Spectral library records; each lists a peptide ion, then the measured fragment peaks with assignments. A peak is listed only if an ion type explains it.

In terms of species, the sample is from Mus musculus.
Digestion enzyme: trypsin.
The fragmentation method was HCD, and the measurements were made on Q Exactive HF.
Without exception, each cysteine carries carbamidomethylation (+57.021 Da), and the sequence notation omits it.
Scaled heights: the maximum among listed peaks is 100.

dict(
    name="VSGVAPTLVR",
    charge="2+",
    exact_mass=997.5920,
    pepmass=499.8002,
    ms2={899.531: (26, "y9"), 812.497: (43, "y8"), 656.410: (39, "y6"), 585.366: (47, "y5"), 315.166: (10, "internal SGVA"), 270.145: (6, "internal APT"), 257.165: (4, "y2-NH3"), 244.129: (26, "b3"), 226.118: (35, "b3-H2O"), 216.134: (5, "a3"), 187.107: (8, "b2"), 175.118: (100, "y1"), 169.097: (8, "b2-H2O"), 159.112: (15, "a2"), 158.092: (17, "y1-NH3")}
)
Probability: 99%

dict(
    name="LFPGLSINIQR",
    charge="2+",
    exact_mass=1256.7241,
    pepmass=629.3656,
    ms2={997.575: (74, "y9"), 900.518: (65, "y8"), 843.504: (27, "y7"), 730.417: (64, "y6"), 643.388: (39, "y5"), 530.309: (35, "y4"), 499.291: (30, "y9²⁺"), 416.254: (6, "y3"), 355.195: (17, "internal PGLS"), 303.176: (6, "y2"), 302.151: (20, "internal FPG"), 286.147: (4, "y2-NH3"), 268.164: (26, "internal PGL"), 261.157: (9, "b2"), 258.142: (6, "internal GLS"), 233.164: (51, "a2"), 175.118: (47, "y1"), 158.091: (6, "y1-NH3"), 120.081: (100, "imm(F)")}
)
Probability: 99%